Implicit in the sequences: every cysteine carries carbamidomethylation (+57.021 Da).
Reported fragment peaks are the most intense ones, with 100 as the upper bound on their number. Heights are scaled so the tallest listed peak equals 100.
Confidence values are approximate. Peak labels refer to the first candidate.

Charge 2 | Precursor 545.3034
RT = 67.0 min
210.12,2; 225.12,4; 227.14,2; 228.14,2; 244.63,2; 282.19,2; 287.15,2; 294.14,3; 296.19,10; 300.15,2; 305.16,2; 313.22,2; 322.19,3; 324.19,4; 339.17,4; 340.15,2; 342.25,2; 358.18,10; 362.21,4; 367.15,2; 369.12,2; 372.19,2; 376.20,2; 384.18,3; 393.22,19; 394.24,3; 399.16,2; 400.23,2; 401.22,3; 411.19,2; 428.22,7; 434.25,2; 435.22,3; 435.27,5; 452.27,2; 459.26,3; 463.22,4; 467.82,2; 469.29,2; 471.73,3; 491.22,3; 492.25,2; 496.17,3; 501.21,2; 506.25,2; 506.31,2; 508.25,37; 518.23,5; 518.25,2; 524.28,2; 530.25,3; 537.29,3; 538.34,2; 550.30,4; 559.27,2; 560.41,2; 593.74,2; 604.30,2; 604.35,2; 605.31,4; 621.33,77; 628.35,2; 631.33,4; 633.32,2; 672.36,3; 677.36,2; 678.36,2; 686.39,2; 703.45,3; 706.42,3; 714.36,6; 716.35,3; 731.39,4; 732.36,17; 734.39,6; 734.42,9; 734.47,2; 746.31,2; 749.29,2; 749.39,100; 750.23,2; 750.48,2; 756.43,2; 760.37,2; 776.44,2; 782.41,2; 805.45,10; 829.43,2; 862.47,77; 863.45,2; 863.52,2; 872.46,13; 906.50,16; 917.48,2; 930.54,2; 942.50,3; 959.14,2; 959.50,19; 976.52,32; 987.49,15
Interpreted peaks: 749.39: y6 | 621.33: y5 | 862.47: y7 | 508.25: y4 | 976.52: y8 | 393.22: y3 | 959.50: y8-NH3 | 732.36: y6-NH3 | 324.19: b3-NH3 | 731.39: y6-H2O | 491.22: y4-NH3 | 322.19: y2 | 210.12: b2-H2O | 313.22: a3 | 376.20: y3-NH3 | 228.14: b2 | 305.16: y2-NH3
Candidate: LNLQLDAFR (confidence 0.99)
Formula: C49H80N14O14; Calculated mass: 1088.5978 Da; Mass error: -5.1 ppm; Protein: Zona pellucida glycoprotein 3b (zp3b, A0A8C1PK79); Position in protein: 371-379; Residues the ladder does not order: F8-R9

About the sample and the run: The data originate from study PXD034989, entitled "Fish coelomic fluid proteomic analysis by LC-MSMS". Proteins were digested with trypsin. The instrument was timsTOF Pro.